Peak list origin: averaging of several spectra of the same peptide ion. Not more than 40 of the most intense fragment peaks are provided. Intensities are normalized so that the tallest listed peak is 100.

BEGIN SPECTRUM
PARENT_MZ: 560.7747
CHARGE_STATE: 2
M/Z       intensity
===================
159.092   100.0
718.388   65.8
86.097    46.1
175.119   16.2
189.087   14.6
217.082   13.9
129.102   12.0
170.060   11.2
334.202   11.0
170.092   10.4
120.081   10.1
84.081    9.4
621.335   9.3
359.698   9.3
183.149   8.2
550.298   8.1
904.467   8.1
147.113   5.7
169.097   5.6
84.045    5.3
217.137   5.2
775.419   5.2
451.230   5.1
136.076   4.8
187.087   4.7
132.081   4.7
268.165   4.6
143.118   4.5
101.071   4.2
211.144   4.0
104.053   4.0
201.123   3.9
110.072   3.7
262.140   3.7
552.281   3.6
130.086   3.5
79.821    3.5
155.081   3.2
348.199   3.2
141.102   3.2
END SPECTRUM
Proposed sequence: SEWPAVFER (confidence 99%)
PTMs: none; Calculated mass: 1119.5349 Da; Bond coverage: 6 of 8
Labelled peaks:
84.045 imm(E-H2O)
120.081 imm(F)
141.102 internal PA-CO
159.092 imm(W)
169.097 internal PA
175.119 y1
189.087 a2
217.082 b2
268.165 internal PAV
359.698 y6^2
451.230 y3
550.298 y4
621.335 y5
718.388 y6
904.467 y7

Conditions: Origin (species): Escherichia coli. How were the ions fragmented? By HCD.